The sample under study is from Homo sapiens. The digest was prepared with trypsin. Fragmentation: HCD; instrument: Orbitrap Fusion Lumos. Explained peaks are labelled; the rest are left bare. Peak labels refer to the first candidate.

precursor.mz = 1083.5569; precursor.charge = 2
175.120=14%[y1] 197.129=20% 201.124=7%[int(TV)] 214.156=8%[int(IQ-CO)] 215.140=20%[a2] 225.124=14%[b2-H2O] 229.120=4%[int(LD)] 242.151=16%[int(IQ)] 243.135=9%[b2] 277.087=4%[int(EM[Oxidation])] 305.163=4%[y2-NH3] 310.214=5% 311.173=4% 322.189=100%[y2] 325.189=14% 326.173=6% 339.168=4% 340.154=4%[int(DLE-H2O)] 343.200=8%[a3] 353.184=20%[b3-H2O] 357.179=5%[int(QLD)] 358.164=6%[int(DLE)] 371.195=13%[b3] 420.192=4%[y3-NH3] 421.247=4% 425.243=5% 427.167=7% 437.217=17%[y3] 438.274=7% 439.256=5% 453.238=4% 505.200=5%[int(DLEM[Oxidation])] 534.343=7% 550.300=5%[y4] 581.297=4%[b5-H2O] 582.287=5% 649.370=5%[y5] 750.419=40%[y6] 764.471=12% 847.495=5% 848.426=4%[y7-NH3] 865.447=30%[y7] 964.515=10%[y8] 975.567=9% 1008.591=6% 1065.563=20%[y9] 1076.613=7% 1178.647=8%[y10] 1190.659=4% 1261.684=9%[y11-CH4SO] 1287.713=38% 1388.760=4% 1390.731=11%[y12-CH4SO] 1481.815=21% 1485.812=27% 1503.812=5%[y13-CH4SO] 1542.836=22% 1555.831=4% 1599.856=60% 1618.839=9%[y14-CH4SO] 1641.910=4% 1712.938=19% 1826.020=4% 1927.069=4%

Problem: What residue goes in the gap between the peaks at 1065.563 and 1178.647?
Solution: The spacing of 113.084 matches leucine or isoleucine (L/I), whose residue mass is 113.084.

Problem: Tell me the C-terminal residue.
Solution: R (arginine).

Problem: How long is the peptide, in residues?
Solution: Peptide length = 18 residues.

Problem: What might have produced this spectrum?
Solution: EIQLDLEM[Oxidation]ITVN[Deamidated]TVIN[Deamidated]FR [0.99]

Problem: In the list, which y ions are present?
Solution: y1, y2, y3, y4, y5, y6, y7, y8, y9 and y10.